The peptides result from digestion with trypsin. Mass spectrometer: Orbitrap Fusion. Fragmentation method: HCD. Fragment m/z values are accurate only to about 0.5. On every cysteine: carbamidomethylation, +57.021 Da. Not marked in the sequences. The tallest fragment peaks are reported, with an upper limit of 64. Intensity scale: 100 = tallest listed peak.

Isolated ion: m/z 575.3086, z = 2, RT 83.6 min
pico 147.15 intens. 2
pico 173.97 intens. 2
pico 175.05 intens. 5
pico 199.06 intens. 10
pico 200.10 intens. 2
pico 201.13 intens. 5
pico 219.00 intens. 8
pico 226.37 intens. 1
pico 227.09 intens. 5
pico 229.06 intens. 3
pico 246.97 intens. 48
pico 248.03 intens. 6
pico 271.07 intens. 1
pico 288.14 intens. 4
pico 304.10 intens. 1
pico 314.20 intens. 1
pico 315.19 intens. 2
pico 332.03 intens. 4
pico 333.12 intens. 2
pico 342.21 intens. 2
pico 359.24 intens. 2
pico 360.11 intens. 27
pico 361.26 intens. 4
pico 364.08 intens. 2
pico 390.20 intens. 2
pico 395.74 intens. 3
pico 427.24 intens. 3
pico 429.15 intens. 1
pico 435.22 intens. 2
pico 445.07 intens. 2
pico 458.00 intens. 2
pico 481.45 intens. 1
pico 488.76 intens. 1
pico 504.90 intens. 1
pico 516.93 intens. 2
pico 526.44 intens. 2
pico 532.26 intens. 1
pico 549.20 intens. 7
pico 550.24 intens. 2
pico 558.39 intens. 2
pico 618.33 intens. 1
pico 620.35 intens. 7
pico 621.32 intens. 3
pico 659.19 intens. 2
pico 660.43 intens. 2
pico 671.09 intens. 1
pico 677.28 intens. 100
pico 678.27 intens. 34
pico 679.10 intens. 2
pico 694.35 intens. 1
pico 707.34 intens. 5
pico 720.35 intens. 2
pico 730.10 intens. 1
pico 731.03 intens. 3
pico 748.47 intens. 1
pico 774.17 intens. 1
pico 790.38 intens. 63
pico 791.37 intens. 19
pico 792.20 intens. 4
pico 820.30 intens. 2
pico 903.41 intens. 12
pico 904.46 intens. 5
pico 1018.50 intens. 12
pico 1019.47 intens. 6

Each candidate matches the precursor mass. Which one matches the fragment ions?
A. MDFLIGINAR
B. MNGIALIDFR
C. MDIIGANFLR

Which one? C, MDIIGANFLR.

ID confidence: 0.99
Ions assigned: 175.05 is y1, 288.14 is y2, 435.22 is y3, 549.20 is y4, 620.35 is y5, 677.28 is y6, 790.38 is y7, 395.74 is y7 2+, 903.41 is y8, 1018.50 is y9, 246.97 is b2, 360.11 is b3, 660.43 is y6-NH3, 229.06 is b2-H2O, 219.00 is a2, 332.03 is a3, 361.26 is b3 iso1, 550.24 is y4 iso1, 621.32 is y5 iso1, 678.27 is y6 iso1, 791.37 is y7 iso1, 904.46 is y8 iso1, 1019.47 is y9 iso1